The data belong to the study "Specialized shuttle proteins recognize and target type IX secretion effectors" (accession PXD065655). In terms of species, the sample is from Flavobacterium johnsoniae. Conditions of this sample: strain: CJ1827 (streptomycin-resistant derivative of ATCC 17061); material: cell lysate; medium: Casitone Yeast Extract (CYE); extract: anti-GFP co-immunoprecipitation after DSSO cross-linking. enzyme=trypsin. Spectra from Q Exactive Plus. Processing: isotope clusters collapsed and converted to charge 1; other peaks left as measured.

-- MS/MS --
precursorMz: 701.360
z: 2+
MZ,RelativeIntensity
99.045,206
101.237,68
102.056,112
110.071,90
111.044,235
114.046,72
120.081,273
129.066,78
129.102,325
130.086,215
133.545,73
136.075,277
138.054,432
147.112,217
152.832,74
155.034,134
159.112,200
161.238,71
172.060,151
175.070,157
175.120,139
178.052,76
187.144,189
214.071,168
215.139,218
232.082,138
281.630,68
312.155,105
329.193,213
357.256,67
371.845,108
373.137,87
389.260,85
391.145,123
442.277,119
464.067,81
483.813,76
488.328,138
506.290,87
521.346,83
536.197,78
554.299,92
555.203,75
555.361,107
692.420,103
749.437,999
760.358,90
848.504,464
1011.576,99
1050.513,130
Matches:
1) SSTDYVGHLLGPR (high, 99%)
Modified residues: none; Bonds covered: 9 of 12; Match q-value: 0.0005; Precursor neutral mass: 1400.705 Da
Marked peaks: 749.437 -> y7, 848.504 -> y8, 136.075 -> imm. Y, 329.193 -> y3, 175.070 -> b2, 175.120 -> y1, 391.145 -> b4, 442.277 -> y4, 555.361 -> y5, 692.420 -> y6, 1011.576 -> y9, 110.071 -> imm. H, 373.137 -> b4-H2O, 506.290 -> y9^2, 536.197 -> b5-H2O